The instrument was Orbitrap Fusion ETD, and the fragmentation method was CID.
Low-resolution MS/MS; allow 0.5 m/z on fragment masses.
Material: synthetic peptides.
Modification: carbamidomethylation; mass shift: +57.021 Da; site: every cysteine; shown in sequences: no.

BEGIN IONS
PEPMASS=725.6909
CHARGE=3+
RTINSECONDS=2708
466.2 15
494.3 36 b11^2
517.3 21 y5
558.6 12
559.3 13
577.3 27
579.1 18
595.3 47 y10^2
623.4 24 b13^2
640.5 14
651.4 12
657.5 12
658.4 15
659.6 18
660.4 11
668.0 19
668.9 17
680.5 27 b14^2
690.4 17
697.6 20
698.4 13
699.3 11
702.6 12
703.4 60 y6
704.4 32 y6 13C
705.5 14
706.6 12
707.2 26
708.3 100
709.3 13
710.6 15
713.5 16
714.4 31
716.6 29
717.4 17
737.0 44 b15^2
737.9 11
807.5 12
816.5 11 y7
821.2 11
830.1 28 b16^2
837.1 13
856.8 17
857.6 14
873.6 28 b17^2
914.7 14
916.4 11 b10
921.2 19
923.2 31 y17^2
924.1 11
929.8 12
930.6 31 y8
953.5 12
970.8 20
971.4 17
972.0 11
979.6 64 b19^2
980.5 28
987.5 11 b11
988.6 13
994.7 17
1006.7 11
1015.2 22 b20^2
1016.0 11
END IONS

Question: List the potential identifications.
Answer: DAGSPSKDSAAEENLWSLVAK (prob. 99%)

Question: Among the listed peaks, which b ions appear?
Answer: b10, b11, b13, b14, b15, b16, b17, b19 and b20.